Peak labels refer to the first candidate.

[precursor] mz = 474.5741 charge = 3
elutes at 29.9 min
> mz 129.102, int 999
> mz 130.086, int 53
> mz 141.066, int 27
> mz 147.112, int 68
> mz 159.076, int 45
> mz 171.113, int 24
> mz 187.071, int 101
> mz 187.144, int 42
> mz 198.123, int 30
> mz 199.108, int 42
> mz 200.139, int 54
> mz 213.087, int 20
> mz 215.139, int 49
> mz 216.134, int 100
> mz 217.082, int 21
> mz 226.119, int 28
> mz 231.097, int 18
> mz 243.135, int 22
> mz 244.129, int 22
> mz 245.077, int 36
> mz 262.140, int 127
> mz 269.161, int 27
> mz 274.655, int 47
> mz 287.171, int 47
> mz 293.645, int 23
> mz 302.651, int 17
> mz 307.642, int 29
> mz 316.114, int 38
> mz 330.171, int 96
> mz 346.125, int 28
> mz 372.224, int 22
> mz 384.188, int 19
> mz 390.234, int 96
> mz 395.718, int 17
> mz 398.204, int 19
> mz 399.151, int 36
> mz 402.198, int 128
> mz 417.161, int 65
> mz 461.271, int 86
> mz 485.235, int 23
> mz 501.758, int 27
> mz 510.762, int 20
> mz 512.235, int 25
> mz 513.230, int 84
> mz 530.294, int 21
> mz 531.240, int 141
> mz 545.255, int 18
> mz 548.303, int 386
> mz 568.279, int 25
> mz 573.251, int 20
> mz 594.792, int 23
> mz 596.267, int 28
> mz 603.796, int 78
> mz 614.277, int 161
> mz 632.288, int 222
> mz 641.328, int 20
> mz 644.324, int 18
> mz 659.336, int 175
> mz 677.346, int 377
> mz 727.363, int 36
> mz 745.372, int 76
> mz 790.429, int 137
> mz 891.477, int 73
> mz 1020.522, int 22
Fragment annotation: 129.10 = y1-H2O; 130.09 = y1-NH3; 141.07 = internal SA-H2O; 147.11 = y1; 159.08 = internal SA; 187.07 = internal AD; 187.14 = internal TL-CO; 198.12 = b2-H2O; 199.11 = b2-NH3; 200.14 = internal KA; 213.09 = internal ET-H2O; 215.14 = internal TL; 216.13 = b2; 217.08 = internal ES; 231.10 = internal ET; 243.14 = internal LE; 244.13 = y2-H2O; 245.08 = internal DE; 262.14 = y2; 269.16 = b3-H2O; 274.66 = y5^2; 287.17 = b3; 307.64 = b6-H2O^2; 316.11 = internal ADE; 330.17 = y6-H2O^2; 346.13 = internal DET; 372.22 = y3-H2O; 384.19 = b4-H2O; 390.23 = y3; 395.72 = y7^2; 402.20 = b4; 417.16 = internal ADET; 461.27 = y4; 501.76 = y9-H2O^2; 510.76 = y9^2; 513.23 = b5-H2O; 530.29 = y5-H2O; 531.24 = b5; 548.30 = y5; 568.28 = y10^2; 594.79 = y11-H2O^2; 603.80 = y11^2; 614.28 = b6-H2O; 632.29 = b6; 659.34 = y6-H2O; 677.35 = y6; 727.36 = b7-H2O; 745.37 = b7; 790.43 = y7; 891.48 = y8; 1020.52 = y9
Interpretation: SKADETLESAKDK - 99%
Molecular formula: C58H100N16O25
Calculated mass: 1420.7046 Da
Mass error: -2.9 ppm
Matched intensity: 94%
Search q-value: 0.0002
Precursor neutral mass: 1420.700 Da

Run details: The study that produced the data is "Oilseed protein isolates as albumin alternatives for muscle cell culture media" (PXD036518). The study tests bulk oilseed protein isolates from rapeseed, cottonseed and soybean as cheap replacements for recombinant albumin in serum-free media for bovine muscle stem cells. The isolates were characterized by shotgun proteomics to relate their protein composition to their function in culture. Alkaline extraction (pH 12.5), acid precipitation (pH 4.5), resolubilization at pH 7.2, 3 kDa ultrafiltration; DTT/IAA, S-trap trypsin digestion; nanoLC C18 100-min gradient, Orbitrap Exploris 480 DDA. Sample conditions: organism: Brassica napus; material: rapeseed protein isolate; extract: alkaline extraction, acid precipitation, soluble at pH 7.2, ultrafiltration 3 kDa. Digestion enzyme: trypsin. The spectra come from Orbitrap Exploris 480, and fragmentation was by HCD.